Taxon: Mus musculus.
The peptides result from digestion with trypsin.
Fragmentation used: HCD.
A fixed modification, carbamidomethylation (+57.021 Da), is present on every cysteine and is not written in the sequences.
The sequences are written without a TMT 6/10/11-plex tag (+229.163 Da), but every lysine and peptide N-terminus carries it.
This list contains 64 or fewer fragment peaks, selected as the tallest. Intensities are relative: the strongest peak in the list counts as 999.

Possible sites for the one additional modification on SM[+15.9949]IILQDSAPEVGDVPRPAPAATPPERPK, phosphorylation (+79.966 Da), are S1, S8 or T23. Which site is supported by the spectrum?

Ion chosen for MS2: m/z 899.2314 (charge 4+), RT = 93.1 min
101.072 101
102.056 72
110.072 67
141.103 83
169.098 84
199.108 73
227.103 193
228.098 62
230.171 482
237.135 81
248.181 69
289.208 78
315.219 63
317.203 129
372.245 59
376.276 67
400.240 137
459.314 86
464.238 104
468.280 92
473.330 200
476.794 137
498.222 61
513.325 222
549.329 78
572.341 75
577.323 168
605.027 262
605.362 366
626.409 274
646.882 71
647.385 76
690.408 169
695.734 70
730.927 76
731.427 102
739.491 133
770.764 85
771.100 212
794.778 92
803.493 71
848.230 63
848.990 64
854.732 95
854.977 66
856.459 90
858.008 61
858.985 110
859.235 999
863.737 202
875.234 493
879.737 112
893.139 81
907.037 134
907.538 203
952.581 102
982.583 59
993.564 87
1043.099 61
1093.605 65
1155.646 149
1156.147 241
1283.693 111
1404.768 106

The modified site is S8, giving SM[+15.9949]IILQDS[+79.9663]APEVGDVPRPAPAATPPERPK. The ions b1 at 317.203, b3 at 577.323 and b4 at 690.408 fit S8 and not S1. The assignment to S8 agrees with y15+++ at 605.027, y15++ at 907.037 and y20++ at 1155.646, while the assignment to T23 does not.

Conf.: near certain
Interpreted peaks:
  230.171 tag ion
  605.362 y15+++ 13C
  626.409 b4-CH4SO
  605.027 y15+++
  1156.147 y20++ 13C
  513.325 b3-CH4SO
  771.100 y20+++ 13C
  907.538 y15++ 13C
  473.330 y2
  690.408 b4
  577.323 b3
  1155.646 y20++
  400.240 b2-CH4SO
  476.794 y6++
  907.037 y15++
  739.491 b5-CH4SO
  317.203 b1
  1283.693 b10-H3PO4
  464.238 b2
  731.427 y12++ 13C
  952.581 y6
  101.072 immonium Q
  468.280 y6-NH3++
  770.764 y20+++
  289.208 a1
  549.329 a3
  730.927 y12++
  647.385 y10++ 13C
  102.056 immonium E
  646.882 y10++
  803.493 b5
  376.276 y1
  848.990 y14-NH3++
  315.219 y3++
  498.222 internal PEVGD
  982.583 b7-CH4SO